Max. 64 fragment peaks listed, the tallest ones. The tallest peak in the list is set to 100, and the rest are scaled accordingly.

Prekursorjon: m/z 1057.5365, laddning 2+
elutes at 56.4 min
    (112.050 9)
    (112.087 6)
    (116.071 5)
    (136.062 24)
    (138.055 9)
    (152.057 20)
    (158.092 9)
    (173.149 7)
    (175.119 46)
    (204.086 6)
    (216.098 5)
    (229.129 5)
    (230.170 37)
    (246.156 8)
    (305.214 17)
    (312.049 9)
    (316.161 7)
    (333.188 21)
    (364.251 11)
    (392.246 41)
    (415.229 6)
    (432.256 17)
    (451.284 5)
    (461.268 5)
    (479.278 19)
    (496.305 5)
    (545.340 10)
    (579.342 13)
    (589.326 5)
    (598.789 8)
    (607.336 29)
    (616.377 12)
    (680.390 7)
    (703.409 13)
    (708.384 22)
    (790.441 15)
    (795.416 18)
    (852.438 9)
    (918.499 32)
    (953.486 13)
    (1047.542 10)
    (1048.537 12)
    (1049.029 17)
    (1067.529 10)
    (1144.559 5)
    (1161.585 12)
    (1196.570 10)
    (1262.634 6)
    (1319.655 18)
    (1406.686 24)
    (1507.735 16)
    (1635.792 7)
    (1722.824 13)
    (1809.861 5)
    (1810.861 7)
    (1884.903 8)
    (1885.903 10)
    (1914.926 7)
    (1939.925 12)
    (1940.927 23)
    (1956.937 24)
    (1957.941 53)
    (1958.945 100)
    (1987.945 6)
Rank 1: (+304.21)-SSQTSGTNEQSSAIVSAR, very strong, 99%
Bonds covered: 17 of 17; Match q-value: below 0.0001; Source protein: General vesicular transport factor p115 (USO1, O60763); Organism: Homo sapiens; Precursor neutral mass: 2113.058 Da
Explained peaks:
ion	m/z
imm. R-NH3	112.087
y1-NH3	158.092
y1	175.119
int. SQ	216.098
y2-NH3	229.129
y2	246.156
cleaved tag	305.214
y3-NH3	316.161
y3	333.188
a1	364.251
b1	392.246
y4-NH3	415.229
y4	432.256
a2	451.284
b2-H2O	461.268
b2	479.278
y5	545.340
a3	579.342
b3-H2O	589.326
b3	607.336
y6	616.377
a4	680.390
y7	703.409
b4	708.384
y8	790.441
b5	795.416
b6	852.438
y9	918.499
b7	953.486
y10	1047.542
parent-H2O 2+	1048.537
parent-NH3 2+	1049.029
b8	1067.529
y11-NH3	1144.559
y11	1161.585
b9	1196.570
y12	1262.634
y13	1319.655
y14	1406.686
y15	1507.735
y16	1635.792
y17	1722.824

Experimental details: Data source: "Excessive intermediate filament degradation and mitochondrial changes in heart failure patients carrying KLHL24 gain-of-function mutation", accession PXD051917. Sample origin: Homo sapiens. The proteins were cleaved with trypsin. Data were collected with HCD fragmentation on Orbitrap Exploris 480.